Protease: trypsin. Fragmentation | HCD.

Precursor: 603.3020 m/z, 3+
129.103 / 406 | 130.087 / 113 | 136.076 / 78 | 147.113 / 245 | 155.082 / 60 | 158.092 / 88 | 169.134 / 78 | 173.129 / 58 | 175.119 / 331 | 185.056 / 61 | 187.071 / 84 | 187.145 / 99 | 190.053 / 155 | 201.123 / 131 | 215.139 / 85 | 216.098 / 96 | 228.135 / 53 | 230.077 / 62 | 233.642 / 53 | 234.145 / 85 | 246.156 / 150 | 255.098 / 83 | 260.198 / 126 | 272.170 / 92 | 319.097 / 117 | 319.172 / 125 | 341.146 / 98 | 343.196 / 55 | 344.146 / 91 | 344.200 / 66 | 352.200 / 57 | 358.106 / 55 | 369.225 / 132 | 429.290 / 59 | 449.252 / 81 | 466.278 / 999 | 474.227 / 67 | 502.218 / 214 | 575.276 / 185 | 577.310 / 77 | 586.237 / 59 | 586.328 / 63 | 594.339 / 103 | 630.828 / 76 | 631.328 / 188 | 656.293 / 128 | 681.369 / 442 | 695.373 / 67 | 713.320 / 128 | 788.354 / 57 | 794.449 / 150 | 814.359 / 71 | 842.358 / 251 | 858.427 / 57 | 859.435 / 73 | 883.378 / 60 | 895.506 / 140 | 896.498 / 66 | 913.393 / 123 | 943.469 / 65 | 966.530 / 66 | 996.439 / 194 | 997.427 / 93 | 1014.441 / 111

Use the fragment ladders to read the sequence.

The precursor at m/z 603.3020, charge 3+, has a neutral mass of 1806.884 Da.

y ladder from the C-terminus, baseline water + proton = 19.018:
y1 175.119: +156.101 = R
y2 272.170: +97.051 = P
y3 369.225: +97.055 = P
y4 466.278: +97.053 = P
y5 594.339: +128.061 = Q
y6 681.369: +87.030 = S
y7 794.449: +113.080 = L/I
y8 895.506: +101.057 = T
y9 966.530: +71.024 = A
Intact peptide (MH+) less the final y ion: 841.36 = unidentified residues

b ions, from the N-terminus, starting at a proton (1.007):
b? 502.218: +501.211 = unidentified residues
b? 656.293: +154.075 = maybe G + P; order not shown
b? 713.320: +57.027 = G
b? 842.358: +129.038 = E
b? 913.393: +71.035 = A
b? 1014.441: +101.048 = T

Sequence with mass gaps: <gap 501.211><gap 154.075>GEATLSQPPPR. I and L are not distinguished.

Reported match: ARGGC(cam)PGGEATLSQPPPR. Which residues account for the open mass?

The gap of 501.211 is ARGGC(cam), calculated 501.212.
The gap of 154.075 is PG, calculated 154.074.
The peptide's calculated mass is 1806.880 Da.

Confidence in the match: secure
Peak labels: 175.119 is y1 | 272.170 is y2 | 369.225 is y3 | 466.278 is y4 | 233.642 is y4^2 | 594.339 is y5 | 681.369 is y6 | 794.449 is y7 | 895.506 is y8 | 966.530 is y9 | 502.218 is b5 | 656.293 is b7 | 713.320 is b8 | 842.358 is b9 | 913.393 is b10 | 1014.441 is b11 | 158.092 is y1-NH3 | 352.200 is y3-NH3 | 449.252 is y4-NH3 | 577.310 is y5-NH3 | 996.439 is b11-H2O | 997.427 is b11-NH3 | 474.227 is a5 | 814.359 is a9 | 155.082 is int. PG | 173.129 is int. LS-CO | 187.071 is int. GE | 187.145 is int. TL-CO | 201.123 is int. LS | 215.139 is int. TL | 216.098 is int. SQ | 341.146 is int. PGGE